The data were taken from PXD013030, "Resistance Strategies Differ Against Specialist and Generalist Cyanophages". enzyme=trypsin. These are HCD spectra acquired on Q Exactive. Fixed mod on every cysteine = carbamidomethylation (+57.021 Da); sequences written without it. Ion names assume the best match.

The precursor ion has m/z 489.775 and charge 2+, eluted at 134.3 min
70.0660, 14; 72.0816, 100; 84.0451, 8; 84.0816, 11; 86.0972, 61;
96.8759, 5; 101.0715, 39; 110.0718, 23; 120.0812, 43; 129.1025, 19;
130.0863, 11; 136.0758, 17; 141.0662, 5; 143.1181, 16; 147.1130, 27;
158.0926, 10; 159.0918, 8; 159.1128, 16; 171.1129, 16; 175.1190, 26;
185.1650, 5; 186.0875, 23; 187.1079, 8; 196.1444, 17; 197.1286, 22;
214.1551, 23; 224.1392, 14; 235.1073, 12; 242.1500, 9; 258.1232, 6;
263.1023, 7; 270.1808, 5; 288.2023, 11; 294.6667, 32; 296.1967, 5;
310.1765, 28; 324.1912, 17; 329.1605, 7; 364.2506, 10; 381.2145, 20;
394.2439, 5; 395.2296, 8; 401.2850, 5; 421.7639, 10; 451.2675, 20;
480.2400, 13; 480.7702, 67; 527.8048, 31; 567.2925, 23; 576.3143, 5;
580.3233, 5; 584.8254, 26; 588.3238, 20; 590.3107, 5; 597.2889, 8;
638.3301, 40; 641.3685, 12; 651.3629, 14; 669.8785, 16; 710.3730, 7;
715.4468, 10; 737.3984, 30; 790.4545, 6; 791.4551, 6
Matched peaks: 147.1130 is y1 +K, 310.1765 is y2 +Y, 381.2145 is y3 +A, 567.2925 is y4 +W, 638.3301 is y5 +A, 737.3984 is y6 +V, 242.1500 is b2 +QL, 129.1025 is y1-H2O, 130.0863 is y1-NH3, 224.1392 is b2-H2O, 324.1912 is b3-NH3, 394.2439 is b4-H2O, 395.2296 is b4-NH3, 580.3233 is b5-H2O, 651.3629 is b6-H2O, 101.0715 is a1, 214.1551 is a2, 480.7702 is parent-H2O^2, 143.1181 is int(VA-CO), 171.1129 is int(VA), 235.1073 is int(AY), 258.1232 is int(AW), 329.1605 is int(AWA), 72.0816 is immonium V, 84.0451 is immonium Q-NH3, 84.0816 is immonium K-NH3, 86.0972 is immonium L/I, 136.0758 is immonium Y, 159.0918 is immonium W
Candidates: {"QLVAWAYK": "99%"}
Mods: none
Theoretical neutral mass: 977.5335 Da
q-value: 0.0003
Observed mass: 977.535 Da
Residues the ladder does not order: Q1-L2